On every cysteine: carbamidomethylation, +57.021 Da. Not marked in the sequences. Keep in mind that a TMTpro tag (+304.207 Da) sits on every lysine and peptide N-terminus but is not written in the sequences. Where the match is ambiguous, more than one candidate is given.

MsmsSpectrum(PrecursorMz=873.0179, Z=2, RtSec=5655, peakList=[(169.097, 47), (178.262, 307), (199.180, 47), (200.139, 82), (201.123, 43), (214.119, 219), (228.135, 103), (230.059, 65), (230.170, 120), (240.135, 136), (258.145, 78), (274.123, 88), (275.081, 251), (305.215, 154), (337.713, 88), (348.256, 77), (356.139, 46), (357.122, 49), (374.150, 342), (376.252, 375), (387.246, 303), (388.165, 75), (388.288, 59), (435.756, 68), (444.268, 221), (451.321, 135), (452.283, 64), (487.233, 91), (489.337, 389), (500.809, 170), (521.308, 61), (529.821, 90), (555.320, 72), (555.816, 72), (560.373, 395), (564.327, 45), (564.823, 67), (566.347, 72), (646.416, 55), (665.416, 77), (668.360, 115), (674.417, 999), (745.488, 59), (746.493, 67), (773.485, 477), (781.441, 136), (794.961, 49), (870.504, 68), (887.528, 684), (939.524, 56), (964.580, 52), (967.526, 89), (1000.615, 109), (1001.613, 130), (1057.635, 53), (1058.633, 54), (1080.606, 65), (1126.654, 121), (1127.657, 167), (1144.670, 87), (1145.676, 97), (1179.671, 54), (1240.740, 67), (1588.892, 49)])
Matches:
1. FSELWIVDK (90%)
Formula: C71[13C]14H131N13[15N]4O21
Precursor mass error: +8.9 ppm
Intensity explained: 12%
Bonds covered: 7 of 8
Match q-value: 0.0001
From protein: Antiviral innate immune response receptor RIG-I (Rigi, Q6Q899)
Protein positions: 182-190
Taxon: Mus musculus
Observed mass: 1744.021 Da
Peak annotations:
305.215: intact tag
781.441: b4
451.321: y1
668.360: b3
967.526: b5
665.416: y3
566.347: y2
1080.606: b6
452.283: b1
521.308: b2-H2O
939.524: a5
1179.671: b7
964.580: y5

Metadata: The sample derives from Mus musculus. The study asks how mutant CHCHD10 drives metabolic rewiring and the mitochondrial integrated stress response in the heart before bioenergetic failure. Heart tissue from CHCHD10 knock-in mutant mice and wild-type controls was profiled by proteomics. Recorded for this sample: material: heart. The digest was prepared with trypsin. Fragmentation by HCD; spectra measured on Orbitrap Fusion Lumos.